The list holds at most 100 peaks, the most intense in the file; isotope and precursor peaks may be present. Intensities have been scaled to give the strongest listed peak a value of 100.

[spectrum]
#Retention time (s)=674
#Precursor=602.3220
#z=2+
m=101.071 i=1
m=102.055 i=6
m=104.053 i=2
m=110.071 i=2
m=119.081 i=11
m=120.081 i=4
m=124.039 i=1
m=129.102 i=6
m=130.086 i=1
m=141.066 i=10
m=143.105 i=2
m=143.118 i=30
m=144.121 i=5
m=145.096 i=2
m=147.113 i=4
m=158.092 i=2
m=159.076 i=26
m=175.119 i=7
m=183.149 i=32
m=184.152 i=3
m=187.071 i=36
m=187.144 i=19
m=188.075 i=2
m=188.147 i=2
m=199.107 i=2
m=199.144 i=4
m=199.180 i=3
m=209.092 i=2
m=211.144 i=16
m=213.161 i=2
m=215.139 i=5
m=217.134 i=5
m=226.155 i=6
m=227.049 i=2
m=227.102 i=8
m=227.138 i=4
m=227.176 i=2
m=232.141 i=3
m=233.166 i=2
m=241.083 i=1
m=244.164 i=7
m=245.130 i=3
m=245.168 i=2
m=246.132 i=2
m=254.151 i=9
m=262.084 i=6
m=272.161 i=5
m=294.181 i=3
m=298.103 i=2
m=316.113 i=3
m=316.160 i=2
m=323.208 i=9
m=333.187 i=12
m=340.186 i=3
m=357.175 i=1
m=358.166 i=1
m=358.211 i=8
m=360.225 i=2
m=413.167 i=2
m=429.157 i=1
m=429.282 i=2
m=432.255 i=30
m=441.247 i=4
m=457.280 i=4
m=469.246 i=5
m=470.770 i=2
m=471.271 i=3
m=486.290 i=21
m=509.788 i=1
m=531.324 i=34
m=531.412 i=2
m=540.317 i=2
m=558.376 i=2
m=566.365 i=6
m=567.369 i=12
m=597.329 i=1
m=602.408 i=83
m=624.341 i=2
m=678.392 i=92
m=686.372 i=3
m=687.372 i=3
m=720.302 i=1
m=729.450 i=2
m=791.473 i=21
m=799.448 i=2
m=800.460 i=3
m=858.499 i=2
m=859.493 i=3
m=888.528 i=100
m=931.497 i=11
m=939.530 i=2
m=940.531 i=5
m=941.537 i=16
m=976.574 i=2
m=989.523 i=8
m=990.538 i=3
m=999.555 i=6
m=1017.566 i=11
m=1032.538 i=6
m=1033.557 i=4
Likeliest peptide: GEEPIFVVTGR - 0.99
PTMs: none
Mass error: -0.1 ppm
Backbone bonds with an ion: 9 of 10
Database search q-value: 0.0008
Measured neutral mass: 1202.629 Da
Order not fixed by the main ion series: G1-E2
Fragment annotation: 102.055 (immonium E) | 120.081 (immonium F) | 158.092 (y1-NH3) | 159.076 (a2) | 175.119 (y1) | 183.149 (int PI-CO) | 184.152 (int PI-CO isotope) | 187.071 (b2) | 188.075 (b2 isotope) | 199.107 (int EP-CO) | 199.144 (int VV) | 209.092 (int EP-H2O) | 211.144 (int PI) | 227.102 (int EP) | 232.141 (y2) | 298.103 (b3-H2O) | 316.113 (b3) | 316.160 (y3-NH3) | 333.187 (y3) | 340.186 (int EPI) | 358.211 (int PIF) | 360.225 (int IFV) | 413.167 (b4) | 432.255 (y4) | 457.280 (int PIFV) | 531.324 (y5) | 678.392 (y6) | 791.473 (y7) | 888.528 (y8) | 999.555 (y9-H2O) | 1017.566 (y9)

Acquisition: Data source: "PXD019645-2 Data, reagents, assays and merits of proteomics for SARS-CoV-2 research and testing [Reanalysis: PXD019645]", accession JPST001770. Protease for the digest: trypsin. Instrument = Orbitrap Fusion Lumos.